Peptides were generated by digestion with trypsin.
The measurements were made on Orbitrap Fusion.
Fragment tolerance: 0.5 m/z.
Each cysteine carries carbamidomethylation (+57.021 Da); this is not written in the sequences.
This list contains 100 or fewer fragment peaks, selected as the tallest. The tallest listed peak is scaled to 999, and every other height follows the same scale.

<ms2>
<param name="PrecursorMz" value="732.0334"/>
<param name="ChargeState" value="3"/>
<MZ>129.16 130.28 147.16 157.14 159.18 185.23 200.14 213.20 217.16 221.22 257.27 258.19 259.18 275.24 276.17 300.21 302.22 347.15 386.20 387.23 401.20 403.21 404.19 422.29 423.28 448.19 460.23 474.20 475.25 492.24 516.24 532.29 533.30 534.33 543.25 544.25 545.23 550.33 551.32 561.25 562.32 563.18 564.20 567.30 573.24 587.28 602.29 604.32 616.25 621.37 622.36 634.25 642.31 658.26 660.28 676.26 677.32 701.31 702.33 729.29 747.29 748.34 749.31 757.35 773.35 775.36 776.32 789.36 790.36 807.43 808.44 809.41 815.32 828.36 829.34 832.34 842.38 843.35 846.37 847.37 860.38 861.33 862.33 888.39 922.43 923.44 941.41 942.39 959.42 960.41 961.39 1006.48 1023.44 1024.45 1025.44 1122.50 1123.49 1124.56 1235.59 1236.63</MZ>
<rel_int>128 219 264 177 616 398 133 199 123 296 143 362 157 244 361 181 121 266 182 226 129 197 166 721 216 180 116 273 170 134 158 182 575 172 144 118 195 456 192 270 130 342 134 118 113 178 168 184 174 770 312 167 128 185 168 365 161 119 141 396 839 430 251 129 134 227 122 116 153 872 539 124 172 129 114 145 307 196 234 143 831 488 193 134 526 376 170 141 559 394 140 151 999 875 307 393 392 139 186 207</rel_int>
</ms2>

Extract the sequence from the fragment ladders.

Precursor at m/z 732.0334 and 3+, hence neutral mass 2193.078 Da.

y series (read from the C-terminus; start 19.018, water plus a proton):
y1 147.16: +128.14 = K/Q
y2 275.24: +128.08 = K/Q
y3 422.29: +147.05 = F
y4 550.33: +128.04 = K/Q
y5 621.37: +71.04 = A
y6 807.43: +186.06 = W
y7 922.43: +115.00 = D
y8 1023.44: +101.01 = T
y9 1122.50: +99.06 = V
y10 1235.59: +113.09 = L/I
Taking the last y ion from MH+ leaves 958.50 = a gap that this step does not resolve

We read the b series from the N-terminus, starting from a proton (1.007):
b2 185.23: +184.22 = a gap (could be A + L/I, or P + S, in either order)
b3 300.21: +114.98 = D
b4 401.20: +100.99 = T
b5 561.25: +160.05 = C(+57.02)
b6 676.26: +115.01 = D
b7 747.29: +71.03 = A
b8 860.38: +113.09 = L/I
b9 959.42: +99.04 = V

So far the sequence reads <184.22>DTCDALVLVTDWA(K/Q)F(K/Q)(K/Q), with masses in place of the unread parts. Each L may be isoleucine.

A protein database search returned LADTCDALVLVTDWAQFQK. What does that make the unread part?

LA accounts for the 184.22 gap (calc. 184.121).
Whole peptide: calculated 2193.078 Da, measured 2193.078.

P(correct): 0.99
Fragment ions: 147.16 y1+; 157.14 a2+; 159.18 immonium W; 185.23 b2+; 275.24 y2+; 300.21 b3+; 401.20 b4+; 422.29 y3+; 423.28 y3+ isotope; 532.29 y4-H2O+; 543.25 b5-H2O+; 550.33 y4+; 551.32 y4+ isotope; 561.25 b5+; 562.32 b5+ isotope; 604.32 y5-NH3+; 621.37 y5+; 622.36 y5+ isotope; 658.26 b6-H2O+; 676.26 b6+; 677.32 b6+ isotope; 729.29 b7-H2O+; 747.29 b7+; 748.34 b7+ isotope; 789.36 y6-H2O+; 790.36 y6-NH3+; 807.43 y6+; 808.44 y6+ isotope; 832.34 a8+; 842.38 b8-H2O+; 843.35 b8-H2O+ isotope; 860.38 b8+; 861.33 b8+ isotope; 922.43 y7+; 923.44 y7+ isotope; 941.41 b9-H2O+; 959.42 b9+; 960.41 b9+ isotope; 1006.48 y8-NH3+; 1023.44 y8+; 1122.50 y9+; 1235.59 y10+